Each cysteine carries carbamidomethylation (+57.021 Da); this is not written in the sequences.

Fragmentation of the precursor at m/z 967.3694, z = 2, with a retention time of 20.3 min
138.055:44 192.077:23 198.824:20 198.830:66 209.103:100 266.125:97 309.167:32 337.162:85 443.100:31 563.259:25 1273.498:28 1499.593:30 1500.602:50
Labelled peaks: {"y_3 +PCS[+79.9663]": 443.100, "b_2 +AH": 209.103, "b_3 +G": 266.125, "b_4 +A": 337.162, "b_6 +PE": 563.259, "y_12-H3PO4": 1273.498, "y_14-H3PO4": 1499.593, "a_4": 309.167, "y_14-H3PO4 iso1": 1500.602}
ID: AHGAPEPEGEDEKSGPCS[+79.9663], 80%; AHGAPEPEGEDEKS[+79.9663]GPCS, 10%
The peaks do not settle the modification site.

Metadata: The specimen is from Homo sapiens. Cleavage enzyme: trypsin. Which instrument and fragmentation? Q Exactive HF and HCD.